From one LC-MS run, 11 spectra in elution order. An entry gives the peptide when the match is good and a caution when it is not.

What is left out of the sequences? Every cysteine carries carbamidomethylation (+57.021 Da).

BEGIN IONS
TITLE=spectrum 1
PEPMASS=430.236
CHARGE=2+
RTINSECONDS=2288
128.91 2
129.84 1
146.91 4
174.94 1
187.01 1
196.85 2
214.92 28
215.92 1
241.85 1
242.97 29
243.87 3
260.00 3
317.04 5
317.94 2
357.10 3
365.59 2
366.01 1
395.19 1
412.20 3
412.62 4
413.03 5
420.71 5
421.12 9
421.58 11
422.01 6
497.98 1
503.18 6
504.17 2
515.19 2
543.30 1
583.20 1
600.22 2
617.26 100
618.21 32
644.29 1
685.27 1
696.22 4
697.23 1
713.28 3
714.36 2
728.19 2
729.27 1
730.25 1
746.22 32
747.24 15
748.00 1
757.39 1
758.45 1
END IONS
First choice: IENWGLK (prob. 99%)
Interpreted peaks: 617.26 [y5]; 746.22 [y6]; 618.21 [y5 13C]; 242.97 [b2]; 214.92 [a2]; 747.24 [y6 13C]; 421.12 [precursor-H2O 2+]; 503.18 [y4]; 317.04 [y3]; 696.22 [b6-NH3]; 146.91 [y1]; 260.00 [y2]; 357.10 [b3]; 713.28 [b6]; 515.19 [a4]; 728.19 [y6-H2O]; 504.17 [y4 13C]; 714.36 [b6 13C]; 697.23 [b6-NH3 13C]

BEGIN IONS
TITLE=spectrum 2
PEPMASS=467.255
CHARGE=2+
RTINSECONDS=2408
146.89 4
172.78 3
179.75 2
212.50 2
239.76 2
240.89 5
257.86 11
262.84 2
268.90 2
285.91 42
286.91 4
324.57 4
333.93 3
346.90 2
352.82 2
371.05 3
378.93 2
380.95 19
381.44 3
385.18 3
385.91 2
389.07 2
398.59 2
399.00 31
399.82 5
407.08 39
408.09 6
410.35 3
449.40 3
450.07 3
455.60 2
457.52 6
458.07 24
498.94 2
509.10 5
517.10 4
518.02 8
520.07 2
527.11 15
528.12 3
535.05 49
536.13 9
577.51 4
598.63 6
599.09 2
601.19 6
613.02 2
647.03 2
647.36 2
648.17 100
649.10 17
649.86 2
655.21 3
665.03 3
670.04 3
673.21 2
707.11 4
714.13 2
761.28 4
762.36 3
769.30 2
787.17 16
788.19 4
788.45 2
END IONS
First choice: DGLIQPYK (prob. 99%)
Interpreted peaks: 648.17 [y5]; 535.05 [y4]; 285.91 [b3]; 407.08 [y3]; 399.00 [b4]; 458.07 [precursor-H2O 2+]; 380.95 [b4-H2O or y6 2+]; 649.10 [y5 13C]; 787.17 [b7]; 527.11 [b5]; 257.86 [a3]; 536.13 [y4 13C]; 518.02 [y4-NH3]; 408.09 [y3 13C]; 399.82 [b4 13C]; 509.10 [b5-H2O]; 761.28 [y6]; 788.19 [b7 13C]; 146.89 [y1]; 517.10 [y4-H2O]; 371.05 [a4]; 172.78 [b2]; 528.12 [b5 13C]

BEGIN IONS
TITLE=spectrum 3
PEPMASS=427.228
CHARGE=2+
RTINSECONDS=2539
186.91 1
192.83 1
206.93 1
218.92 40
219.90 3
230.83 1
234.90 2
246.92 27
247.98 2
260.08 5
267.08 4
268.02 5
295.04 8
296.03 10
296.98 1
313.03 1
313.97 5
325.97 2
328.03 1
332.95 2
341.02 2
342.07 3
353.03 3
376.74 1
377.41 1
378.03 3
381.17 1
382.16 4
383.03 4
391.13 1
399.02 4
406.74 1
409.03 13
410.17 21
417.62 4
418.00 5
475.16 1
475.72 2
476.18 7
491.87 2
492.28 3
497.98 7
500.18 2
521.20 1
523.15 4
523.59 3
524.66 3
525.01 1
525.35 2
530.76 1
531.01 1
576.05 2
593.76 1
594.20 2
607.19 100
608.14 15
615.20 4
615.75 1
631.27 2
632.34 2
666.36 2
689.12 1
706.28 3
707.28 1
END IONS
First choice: FVMSELK (prob. 95%)
Interpreted peaks: 607.19 [y5]; 218.92 [a2]; 246.92 [b2]; 608.14 [y5 13C]; 295.04 [y5-H2O 2+]; 476.18 [y4]; 260.08 [y2]; 378.03 [b3]; 706.28 [y6]; 594.20 [b5]

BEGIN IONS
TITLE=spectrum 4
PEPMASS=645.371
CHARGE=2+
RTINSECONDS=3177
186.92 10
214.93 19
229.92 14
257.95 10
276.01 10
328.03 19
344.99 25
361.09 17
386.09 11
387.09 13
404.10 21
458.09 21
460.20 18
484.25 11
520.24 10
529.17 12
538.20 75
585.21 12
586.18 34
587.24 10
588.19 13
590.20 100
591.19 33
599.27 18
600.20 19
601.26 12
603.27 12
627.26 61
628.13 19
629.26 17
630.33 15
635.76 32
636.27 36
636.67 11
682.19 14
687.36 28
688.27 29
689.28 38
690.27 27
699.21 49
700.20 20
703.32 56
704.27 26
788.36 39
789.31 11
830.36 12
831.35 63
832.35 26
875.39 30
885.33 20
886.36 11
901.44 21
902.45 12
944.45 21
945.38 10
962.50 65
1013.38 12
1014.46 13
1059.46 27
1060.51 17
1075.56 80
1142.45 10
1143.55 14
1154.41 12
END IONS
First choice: TIISSTGGIALEK (prob. 99%)
Interpreted peaks: 1075.56 [y11]; 538.20 [y11 2+]; 962.50 [y10]; 788.36 [y8]; 636.27 [precursor-H2O 2+]; 875.39 [y9]; 687.36 [y7]; 901.44 [b10]; 944.45 [y10-H2O]; 328.03 [b3]; 460.20 [y4]; 630.33 [y6]; 1143.55 [b12]; 1014.46 [b11]; 585.21 [b6-H2O]; 902.45 [b10 13C]; 603.27 [b6]; 830.36 [b9]; 789.31 [y8 13C]; 484.25 [b5-H2O]; 945.38 [y10-H2O 13C]; 276.01 [y2]

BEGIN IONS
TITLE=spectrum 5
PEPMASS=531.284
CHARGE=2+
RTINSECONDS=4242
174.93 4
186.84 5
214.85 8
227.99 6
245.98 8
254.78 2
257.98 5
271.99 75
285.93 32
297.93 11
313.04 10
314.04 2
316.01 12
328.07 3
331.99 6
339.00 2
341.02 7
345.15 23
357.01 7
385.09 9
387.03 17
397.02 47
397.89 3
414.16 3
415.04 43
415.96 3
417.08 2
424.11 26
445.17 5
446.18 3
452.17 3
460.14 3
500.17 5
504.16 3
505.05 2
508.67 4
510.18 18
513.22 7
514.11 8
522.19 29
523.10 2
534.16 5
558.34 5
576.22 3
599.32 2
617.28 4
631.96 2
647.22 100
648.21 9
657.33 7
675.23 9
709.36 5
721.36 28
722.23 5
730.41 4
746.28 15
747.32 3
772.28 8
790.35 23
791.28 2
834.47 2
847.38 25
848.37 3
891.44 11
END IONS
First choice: DVTVIFDPR (prob. 99%)
Interpreted peaks: 647.22 [y5]; 271.99 [y2]; 397.02 [b4-H2O]; 415.04 [b4]; 522.19 [precursor-H2O 2+]; 424.11 [y7 2+]; 847.38 [y7]; 790.35 [b7]; 510.18 [b5-H2O]; 387.03 [y3]; 746.28 [y6]; 316.01 [b3]; 297.93 [b3-H2O]; 675.23 [b6]; 648.21 [y5 13C]; 772.28 [b7-H2O]; 500.17 [a5]; 534.16 [y4]; 174.93 [y1]; 848.37 [y7 13C]; 415.96 [b4 13C]; 397.89 [b4-H2O 13C]; 747.32 [y6 13C]; 791.28 [b7 13C]

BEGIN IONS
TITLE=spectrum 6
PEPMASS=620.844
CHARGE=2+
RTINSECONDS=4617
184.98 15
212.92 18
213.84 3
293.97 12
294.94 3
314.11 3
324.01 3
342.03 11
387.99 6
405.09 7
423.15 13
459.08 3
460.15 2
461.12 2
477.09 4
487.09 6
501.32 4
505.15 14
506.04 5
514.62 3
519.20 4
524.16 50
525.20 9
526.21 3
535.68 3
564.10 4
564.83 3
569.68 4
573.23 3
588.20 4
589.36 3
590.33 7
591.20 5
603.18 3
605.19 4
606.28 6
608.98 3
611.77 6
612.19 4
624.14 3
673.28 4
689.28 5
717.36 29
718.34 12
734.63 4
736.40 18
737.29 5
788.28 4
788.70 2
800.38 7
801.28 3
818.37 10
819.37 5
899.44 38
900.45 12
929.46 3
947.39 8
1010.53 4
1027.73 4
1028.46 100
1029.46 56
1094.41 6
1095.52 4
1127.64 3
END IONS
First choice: LVEYLVTEFK (prob. 99%)
Interpreted peaks: 1028.46 [y8]; 1029.46 [y8 13C]; 524.16 [y4]; 899.44 [y7]; 717.36 [b6]; 736.40 [y6]; 212.92 [b2]; 184.98 [a2]; 505.15 [b4]; 423.15 [y3]; 900.45 [y7 13C]; 293.97 [y2]; 342.03 [b3]; 818.37 [b7]; 525.20 [y4 13C]; 947.39 [b8]; 405.09 [y3-H2O]; 800.38 [b7-H2O]; 611.77 [precursor-H2O 2+]; 487.09 [b4-H2O]; 1094.41 [b9]; 606.28 [y5-NH3]; 737.29 [y6 13C]; 819.37 [b7 13C]; 506.04 [b4 13C]; 689.28 [a6]; 477.09 [a4]; 605.19 [y5-H2O]; 1095.52 [b9 13C]; 1127.64 [y9]; 929.46 [b8-H2O]; 314.11 [a3]; 324.01 [b3-H2O]; 514.62 [y8 2+]; 801.28 [b7-H2O 13C]

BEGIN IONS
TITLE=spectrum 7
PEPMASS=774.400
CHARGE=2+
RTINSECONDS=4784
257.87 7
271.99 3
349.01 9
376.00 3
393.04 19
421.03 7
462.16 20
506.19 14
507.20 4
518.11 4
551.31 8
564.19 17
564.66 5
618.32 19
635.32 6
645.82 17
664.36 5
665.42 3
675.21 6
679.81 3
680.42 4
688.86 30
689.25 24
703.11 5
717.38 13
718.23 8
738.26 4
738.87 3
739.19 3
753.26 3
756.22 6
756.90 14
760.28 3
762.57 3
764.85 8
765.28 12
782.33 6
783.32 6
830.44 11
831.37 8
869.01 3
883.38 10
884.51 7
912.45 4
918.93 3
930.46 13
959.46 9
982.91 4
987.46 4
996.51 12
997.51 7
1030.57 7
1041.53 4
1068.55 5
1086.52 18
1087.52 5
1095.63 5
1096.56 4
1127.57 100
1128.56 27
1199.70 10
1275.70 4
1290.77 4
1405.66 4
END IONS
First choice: AADYPAEIVGVISDK (prob. 99%)
Interpreted peaks: 1127.57 [y11]; 1128.56 [y11 13C]; 462.16 [y4]; 393.04 [a4]; 618.32 [y6]; 1086.52 [b11]; 564.19 [y11 2+]; 645.82 [y12 2+]; 717.38 [y7]; 930.46 [b9]; 765.28 [precursor-H2O 2+]; 830.44 [y8]; 1199.70 [b12]; 959.46 [y9]; 349.01 [y3]; 831.37 [b8]; 718.23 [b7]; 421.03 [b4]; 1030.57 [y10]; 1087.52 [b11 13C]; 1068.55 [b11-H2O]; 1290.77 [y12]; 912.45 [b9-H2O]; 987.46 [b10]; 1405.66 [y13]; 518.11 [b5]; 738.87 [y14 2+]

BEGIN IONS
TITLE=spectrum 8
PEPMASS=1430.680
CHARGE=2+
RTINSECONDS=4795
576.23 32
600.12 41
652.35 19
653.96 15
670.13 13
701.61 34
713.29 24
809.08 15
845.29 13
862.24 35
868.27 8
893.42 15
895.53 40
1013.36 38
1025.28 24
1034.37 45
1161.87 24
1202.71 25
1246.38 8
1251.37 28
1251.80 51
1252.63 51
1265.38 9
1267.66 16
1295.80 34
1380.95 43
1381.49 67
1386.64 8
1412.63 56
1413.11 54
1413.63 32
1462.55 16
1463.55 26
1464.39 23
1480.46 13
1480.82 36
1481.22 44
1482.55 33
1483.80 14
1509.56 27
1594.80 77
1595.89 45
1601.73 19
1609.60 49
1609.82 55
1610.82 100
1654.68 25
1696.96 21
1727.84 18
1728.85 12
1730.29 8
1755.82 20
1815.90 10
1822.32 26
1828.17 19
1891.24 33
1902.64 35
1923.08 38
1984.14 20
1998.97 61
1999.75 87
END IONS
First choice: TAAAQAANYPFCTIEPNTGEVAVPDPR (prob. 60%)
Interpreted peaks: 1594.80 [y15]; 1998.97 [y18]; 1609.82 [b15]; 1251.80 [y12]; 1595.89 [y15 13C]; 1380.95 [y13]; 1480.82 [b14]; 862.24 [b9]; 1462.55 [b14-H2O]; 845.29 [b9-NH3]

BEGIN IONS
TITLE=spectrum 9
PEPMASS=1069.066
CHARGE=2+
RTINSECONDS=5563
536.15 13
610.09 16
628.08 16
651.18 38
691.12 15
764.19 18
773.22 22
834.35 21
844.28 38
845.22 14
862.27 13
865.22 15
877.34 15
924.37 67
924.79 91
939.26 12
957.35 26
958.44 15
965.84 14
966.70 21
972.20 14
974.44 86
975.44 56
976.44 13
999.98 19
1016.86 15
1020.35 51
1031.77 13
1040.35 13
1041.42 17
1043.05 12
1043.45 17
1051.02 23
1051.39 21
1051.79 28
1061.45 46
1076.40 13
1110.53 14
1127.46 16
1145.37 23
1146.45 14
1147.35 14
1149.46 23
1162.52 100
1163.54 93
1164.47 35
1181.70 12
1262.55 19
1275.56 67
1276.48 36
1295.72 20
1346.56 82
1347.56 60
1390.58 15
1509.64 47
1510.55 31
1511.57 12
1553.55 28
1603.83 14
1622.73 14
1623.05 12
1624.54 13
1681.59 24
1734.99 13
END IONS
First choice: MGTPQLYALTSPLLTTSSGAK (prob. 99%)
Interpreted peaks: 1162.52 [y12]; 924.79 [y18 2+]; 974.44 [y10]; 1346.56 [y14]; 1275.56 [y13]; 1347.56 [y14 13C]; 1509.64 [y15]; 1061.45 [y11]; 651.18 [y7]; 844.28 [b8-H2O]; 1276.48 [y13 13C]; 1510.55 [y15 13C]; 957.35 [b9-H2O]; 1145.37 [b11-H2O]; 773.22 [b7-H2O]; 834.35 [a8]; 764.19 [y8]; 1043.45 [y11-H2O]; 610.09 [b6-H2O]; 628.08 [b6]; 877.34 [y9]; 1622.73 [y16]; 862.27 [b8]; 1076.40 [b10]

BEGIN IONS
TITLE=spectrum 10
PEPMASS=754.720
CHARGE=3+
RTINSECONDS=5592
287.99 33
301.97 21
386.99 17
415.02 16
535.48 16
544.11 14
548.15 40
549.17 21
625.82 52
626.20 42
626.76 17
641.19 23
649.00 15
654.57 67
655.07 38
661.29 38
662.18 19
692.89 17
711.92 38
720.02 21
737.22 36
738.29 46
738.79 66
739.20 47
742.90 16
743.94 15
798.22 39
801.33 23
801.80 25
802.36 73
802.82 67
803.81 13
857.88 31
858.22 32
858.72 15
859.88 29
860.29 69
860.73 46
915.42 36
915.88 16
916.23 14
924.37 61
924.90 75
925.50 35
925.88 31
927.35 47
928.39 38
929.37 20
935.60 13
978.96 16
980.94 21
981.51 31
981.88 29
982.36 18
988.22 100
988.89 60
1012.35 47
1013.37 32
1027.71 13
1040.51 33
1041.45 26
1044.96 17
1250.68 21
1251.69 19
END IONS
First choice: (ac)-SGDIEDKPQPLIEHLMELR (prob. 99%)
Interpreted peaks: 988.22 [b17 2+]; 924.90 [y15 2+]; 802.36 [y13 2+]; 860.29 [y14 2+]; 654.57 [y16 3+]; 738.79 [y12 2+]; 625.82 [y10 2+]; 1012.35 [b9]; 927.35 [y7]; 548.15 [y4]; 798.22 [y6]; 711.92 [y18 3+]; 661.29 [y5]; 1040.51 [y8]; 287.99 [y2]; 1013.37 [b9 13C]; 858.22 [b15 2+]; 981.51 [y16 2+]; 1041.45 [y8 13C]; 801.80 [b14 2+]; 641.19 [b6-H2O]; 1250.68 [y10]; 301.97 [b3]; 1251.69 [y10 13C]; 662.18 [y5 13C]; 1044.96 [b18 2+]; 692.89 [y17 3+]; 978.96 [b17-H2O 2+]; 415.02 [b4]; 535.48 [y13 3+]; 915.88 [y15-NH3 2+ or y15-H2O 2+]; 544.11 [b5]

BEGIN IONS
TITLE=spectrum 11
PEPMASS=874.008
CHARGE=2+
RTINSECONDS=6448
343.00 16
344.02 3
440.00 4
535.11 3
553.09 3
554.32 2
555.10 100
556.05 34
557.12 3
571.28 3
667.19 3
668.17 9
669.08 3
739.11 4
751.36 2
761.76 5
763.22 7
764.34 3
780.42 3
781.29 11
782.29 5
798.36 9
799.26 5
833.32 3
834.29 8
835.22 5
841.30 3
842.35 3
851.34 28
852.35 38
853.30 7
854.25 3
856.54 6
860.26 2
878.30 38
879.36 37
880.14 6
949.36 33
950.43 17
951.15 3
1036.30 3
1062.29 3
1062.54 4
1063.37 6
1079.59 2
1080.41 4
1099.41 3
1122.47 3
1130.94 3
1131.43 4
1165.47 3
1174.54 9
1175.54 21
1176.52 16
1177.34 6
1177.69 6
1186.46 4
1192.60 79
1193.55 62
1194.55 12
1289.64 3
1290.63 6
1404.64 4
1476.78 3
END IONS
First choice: GVTSILNLAPLIPDAPR (prob. 99%)
Interpreted peaks: 555.10 [y5]; 1192.60 [b12]; 1193.55 [b12 13C]; 852.35 [b9-NH3]; 878.30 [y8]; 556.05 [y5 13C]; 949.36 [y9]; 851.34 [b9-H2O]; 1175.54 [b12-NH3]; 950.43 [y9 13C]; 1176.52 [y11]; 343.00 [y3]; 781.29 [y7]; 798.36 [b8]; 1174.54 [b12-H2O]; 668.17 [y6 or b7-NH3]; 763.22 [y7-H2O]; 853.30 [b9-NH3 13C]; 1177.34 [y11 13C]; 799.26 [b8 13C]; 782.29 [y7 13C]; 1404.64 [b14]; 841.30 [a9]; 780.42 [b8-H2O]; 667.19 [b7-H2O]; 553.09 [b6-H2O]; 571.28 [b6]; 860.26 [y8-H2O]; 1079.59 [b11]

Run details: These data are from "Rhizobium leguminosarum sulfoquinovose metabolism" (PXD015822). Sample source (organism): Rhizobium cf. leguminosarum. Enzyme used for proteolysis: trypsin. These are CID spectra acquired on LTQ Orbitrap Elite. Fragment masses are of low resolution, good to about 0.5 m/z.